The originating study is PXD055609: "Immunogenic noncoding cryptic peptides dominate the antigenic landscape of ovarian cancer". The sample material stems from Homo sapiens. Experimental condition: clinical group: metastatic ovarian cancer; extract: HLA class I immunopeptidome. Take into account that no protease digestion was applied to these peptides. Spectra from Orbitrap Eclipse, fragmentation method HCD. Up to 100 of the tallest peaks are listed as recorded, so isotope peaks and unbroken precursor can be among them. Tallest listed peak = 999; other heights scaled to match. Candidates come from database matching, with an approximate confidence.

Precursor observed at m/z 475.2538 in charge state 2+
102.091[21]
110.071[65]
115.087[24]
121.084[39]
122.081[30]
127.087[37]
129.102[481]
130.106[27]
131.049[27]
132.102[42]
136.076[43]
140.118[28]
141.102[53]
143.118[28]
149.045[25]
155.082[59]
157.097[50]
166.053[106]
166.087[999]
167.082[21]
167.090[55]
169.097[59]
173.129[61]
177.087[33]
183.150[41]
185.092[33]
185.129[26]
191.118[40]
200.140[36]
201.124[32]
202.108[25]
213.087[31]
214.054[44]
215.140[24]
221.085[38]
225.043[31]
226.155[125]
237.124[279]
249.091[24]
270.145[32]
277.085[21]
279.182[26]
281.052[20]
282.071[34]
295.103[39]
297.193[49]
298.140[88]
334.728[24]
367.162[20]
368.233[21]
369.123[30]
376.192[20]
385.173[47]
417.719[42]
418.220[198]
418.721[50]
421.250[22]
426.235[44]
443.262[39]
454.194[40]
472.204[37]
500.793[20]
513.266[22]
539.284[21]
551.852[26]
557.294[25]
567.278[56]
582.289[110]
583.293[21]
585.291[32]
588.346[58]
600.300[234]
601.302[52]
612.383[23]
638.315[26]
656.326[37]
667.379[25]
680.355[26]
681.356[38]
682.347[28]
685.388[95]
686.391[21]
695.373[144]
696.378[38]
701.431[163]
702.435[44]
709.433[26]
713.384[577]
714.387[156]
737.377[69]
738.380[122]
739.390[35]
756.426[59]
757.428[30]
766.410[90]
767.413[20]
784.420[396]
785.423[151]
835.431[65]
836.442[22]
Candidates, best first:
- KPAESSLAF: secure, 99%
PTMs: none; Elemental formula: C43H68N10O14; Precursor error: +1.5 ppm; Explained intensity: 57%; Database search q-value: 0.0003; From protein: A-kinase anchor protein 13 (AKAP13, Q12802); Residues: 547-555; Organism: Homo sapiens
Matched peaks: int PA-CO (141.102) | y1 (166.087) | y1 M+1 (167.090) | int PA (169.097) | int SL-CO (173.129) | int LA (185.129) | int SL (201.124) | b2 (226.155) | y2 (237.124) | b3-H2O (279.182) | b3 (297.193) | int PAE (298.140) | int PAES (385.173) | b4 (426.235) | int PAESS (472.204) | b5 (513.266) | b6-H2O (582.289) | b6-H2O M+1 (583.293) | int PAESSL (585.291) | b6 (600.300) | b6 M+1 (601.302) | a7 (685.388) | a7 M+1 (686.391) | b7-H2O (695.373) | b7-H2O M+1 (696.378) | b7 (713.384) | b7 M+1 (714.387) | a8 (756.426) | a8 M+1 (757.428) | b8-H2O (766.410) | b8-H2O M+1 (767.413) | b8 (784.420) | b8 M+1 (785.423)